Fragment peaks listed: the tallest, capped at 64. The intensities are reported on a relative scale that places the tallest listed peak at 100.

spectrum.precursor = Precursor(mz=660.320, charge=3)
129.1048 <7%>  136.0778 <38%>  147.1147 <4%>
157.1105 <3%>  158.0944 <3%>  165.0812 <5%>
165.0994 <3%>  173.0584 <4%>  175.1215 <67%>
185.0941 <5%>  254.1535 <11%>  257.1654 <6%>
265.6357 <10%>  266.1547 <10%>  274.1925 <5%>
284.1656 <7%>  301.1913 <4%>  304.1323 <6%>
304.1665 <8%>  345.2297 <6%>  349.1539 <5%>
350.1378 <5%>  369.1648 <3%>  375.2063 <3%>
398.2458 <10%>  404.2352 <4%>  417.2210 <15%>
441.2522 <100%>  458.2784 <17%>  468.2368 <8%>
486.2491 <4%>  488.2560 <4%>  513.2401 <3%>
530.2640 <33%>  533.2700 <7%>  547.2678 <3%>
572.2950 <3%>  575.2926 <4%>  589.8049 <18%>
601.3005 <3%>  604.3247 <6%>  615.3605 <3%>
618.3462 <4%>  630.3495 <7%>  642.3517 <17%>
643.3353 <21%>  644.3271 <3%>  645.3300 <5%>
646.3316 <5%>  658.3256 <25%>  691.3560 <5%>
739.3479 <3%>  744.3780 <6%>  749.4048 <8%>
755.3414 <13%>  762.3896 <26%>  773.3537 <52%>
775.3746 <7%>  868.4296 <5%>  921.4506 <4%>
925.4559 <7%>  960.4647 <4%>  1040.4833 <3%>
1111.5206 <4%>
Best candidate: KGFAEASAYDAID[Dehydrated]GAPEER
Chance of being right: 0.70
Precursor neutral mass: 1977.938 Da
Fragment assignments:
136.0778: imm(Y)
157.1105: y1-H2O+
158.0944: y1-NH3+
175.1215: y1+
265.6357: y4++
304.1665: y2+
350.1378: int. AYD
404.2352: b4+
513.2401: y4-NH3+
530.2640: y4+
601.3005: y5+
658.3256: y6+
691.3560: b7+
744.3780: b8-H2O+
755.3414: y7+
762.3896: b8+
868.4296: y8+
921.4506: y9-H2O+
925.4559: b9+
1040.4833: b10+
1111.5206: b11+

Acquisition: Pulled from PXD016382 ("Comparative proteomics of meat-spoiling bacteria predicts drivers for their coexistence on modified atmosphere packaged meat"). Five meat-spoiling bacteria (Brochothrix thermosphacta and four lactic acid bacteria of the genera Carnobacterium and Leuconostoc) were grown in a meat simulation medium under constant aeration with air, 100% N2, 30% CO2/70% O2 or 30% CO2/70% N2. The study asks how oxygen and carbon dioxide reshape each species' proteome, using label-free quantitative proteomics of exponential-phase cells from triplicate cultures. Sample details: material: bacterial cells; medium: meat simulation medium; time: exponential growth phase. Enzymatic digestion was performed using trypsin. Recorded with HCD fragmentation (instrument: Q Exactive HF-X).